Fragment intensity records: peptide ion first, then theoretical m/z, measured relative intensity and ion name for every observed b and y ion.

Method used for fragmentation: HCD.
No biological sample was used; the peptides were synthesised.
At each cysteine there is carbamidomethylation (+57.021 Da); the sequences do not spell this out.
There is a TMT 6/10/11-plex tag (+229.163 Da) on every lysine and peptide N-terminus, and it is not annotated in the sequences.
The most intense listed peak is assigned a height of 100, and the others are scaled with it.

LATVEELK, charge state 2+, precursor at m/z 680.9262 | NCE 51
343.254	100	b1
376.276	37	y1
414.291	84	b2
489.360	18	y2
515.339	64	b3
614.407	15	b4
618.402	6	y3
743.450	20	b5
747.445	4	y4
846.513	1	y5
872.493	5	b6

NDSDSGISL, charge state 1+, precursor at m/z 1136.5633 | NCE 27
344.213	15	b1
459.240	47	b2
546.272	11	b3
661.299	83	b4
748.331	23	b5
805.353	37	b6
918.437	100	b7
1005.469	35	b8

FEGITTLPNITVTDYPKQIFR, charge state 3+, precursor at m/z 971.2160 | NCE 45
175.119	18	y1
322.187	5	y2
377.239	29	b1
435.271	4	y3
506.281	44	b2
509.324	3	y6^2
563.303	100	b3
590.856	7	y7^2
676.387	58	b4
777.434	43	b5
878.482	38	b6
920.588	4	y5
991.566	14	b7
1017.641	14	y6
1180.704	32	y7
1202.662	3	b9
1203.683	3	y19^2
1295.731	4	y8
1396.779	5	y9
1495.847	3	y10
1596.895	3	y11

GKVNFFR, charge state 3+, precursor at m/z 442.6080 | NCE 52
175.119	100	y1
287.192	21	b1
322.187	16	y2
322.728	42	b2^2
372.263	13	b3^2
429.284	23	b4^2
469.256	8	y3
583.299	9	y4
682.367	5	y5

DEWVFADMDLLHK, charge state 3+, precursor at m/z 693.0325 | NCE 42
257.171	67	y2^2
313.713	6	y3^2
345.197	18	b1
370.255	2	y4^2
376.276	100	y1
474.240	47	b2
493.289	1	y6^2
513.335	76	y2
626.419	17	y3
660.319	58	b3
739.503	5	y4
759.387	58	b4
854.530	3	y5
906.456	14	b5
977.493	5	b6
985.570	1	y6
1092.520	13	b7
1338.587	6	b9

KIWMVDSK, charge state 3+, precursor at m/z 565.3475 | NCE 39
294.218	63	b1^2
350.760	57	b2^2
376.276	20	y1
443.799	75	b3^2
463.308	100	y2
509.320	36	b4^2
558.854	8	b5^2
578.335	47	y3
587.428	39	b1
616.367	34	b6^2
659.883	3	b7^2
677.403	36	y4
700.512	17	b2
808.444	31	y5
886.591	13	b3
994.523	21	y6
1017.632	8	b4
1107.607	11	y7
1116.700	3	b5
1231.727	6	b6
1318.759	1	b7

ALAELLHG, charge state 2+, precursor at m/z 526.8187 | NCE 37
213.098	98	y2
301.207	10	b1
326.182	7	y3
414.291	14	b2
439.266	1	y4
485.328	18	b3
489.303	2	b7^2
614.371	100	b4
727.455	85	b5
840.539	29	b6

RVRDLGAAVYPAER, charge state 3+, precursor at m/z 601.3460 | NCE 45
175.119	100	y1
193.639	3	b1^2
236.629	8	y4^2
304.162	7	y2
321.224	12	b3^2
375.199	7	y3
378.738	12	b4^2
386.271	7	b1
463.790	5	b6^2
472.251	45	y4
499.309	14	b7^2
534.827	34	b8^2
584.362	17	b9^2
635.315	18	y5
665.893	8	b10^2
708.883	2	y13^2
714.420	3	b11^2
734.383	8	y6
805.420	9	y7
876.457	4	y8
933.479	6	y9
1046.563	8	y10
1161.590	3	y11

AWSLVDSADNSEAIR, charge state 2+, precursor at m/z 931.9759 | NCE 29
175.119	25	y1
301.207	50	b1
359.240	12	y3
487.287	38	b2
574.319	25	b3
687.403	25	b4
689.358	75	y6
786.471	25	b5
901.498	88	b6
962.454	100	y9
988.530	12	b7
1077.481	25	y10
1174.594	62	b9
1176.549	25	y11
1289.633	12	y12
1376.665	25	y13
1504.712	12	b12
1562.745	25	y14
1688.833	12	b14

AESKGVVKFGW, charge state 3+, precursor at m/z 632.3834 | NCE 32
205.097	11	y1
301.207	38	b1
430.250	58	b2
437.774	28	b4^2
466.284	15	b5^2
515.818	77	b6^2
565.353	66	b7^2
689.934	15	y8^2
733.450	100	y9^2
743.982	11	b8^2
766.445	53	y4
797.971	74	y10^2
865.513	57	y5
964.582	15	y6
1021.603	47	y7
1030.630	21	b6
1129.698	19	b7

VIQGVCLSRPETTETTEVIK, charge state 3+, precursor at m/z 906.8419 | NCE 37
329.239	88	b1
376.276	100	y1
442.323	40	b2
489.360	34	y2
570.381	47	b3
588.428	22	y3
621.863	22	b9^2
627.403	11	b4
717.471	10	y4
726.471	20	b5
734.911	8	b11^2
818.518	10	y5
860.470	5	y13^2
886.502	25	b6
900.480	9	b14^2
919.566	11	y6
999.586	5	b7
1066.049	22	b17^2
1075.072	6	y17^2
1086.618	7	b8
1115.583	16	b18^2
1139.102	12	y18^2
1149.656	6	y8
1172.125	5	b19^2
1195.644	23	y19^2
1250.704	6	y9
1476.799	7	y11

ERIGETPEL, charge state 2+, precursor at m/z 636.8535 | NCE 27
132.102	3	y1
261.145	2	y2
343.213	2	b4^2
358.197	59	y3
359.213	13	b1
407.735	26	b5^2
458.258	31	b6^2
459.245	9	y4
506.785	5	b7^2
515.314	4	b2
571.306	100	b8^2
814.462	5	b5
914.494	2	y8
915.510	11	b6
1141.605	2	b8

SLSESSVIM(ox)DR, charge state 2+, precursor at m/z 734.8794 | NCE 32
175.119	100	y1
290.146	11	y2
317.202	37	b1
430.286	25	b2
437.181	2	y3
517.318	18	b3
550.265	3	y4
646.361	29	b4
733.393	15	b5
736.366	3	y6
820.425	43	b6
823.398	10	y7
919.493	62	b7
952.440	5	y8
1032.578	39	b8
1039.472	11	y9
1152.557	8	y10
1179.613	3	b9
1294.640	15	b10

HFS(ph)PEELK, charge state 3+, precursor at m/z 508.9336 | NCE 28
245.184	6	y2^2
341.152	11	b3^2
367.229	27	b1
376.276	100	y1
422.753	37	y5^2
454.199	34	b5^2
489.360	98	y2
514.298	12	b2
518.721	29	b6^2
575.263	4	b7^2
618.402	73	y3
747.445	17	y4
844.498	6	y5
907.391	2	b5
1036.434	2	b6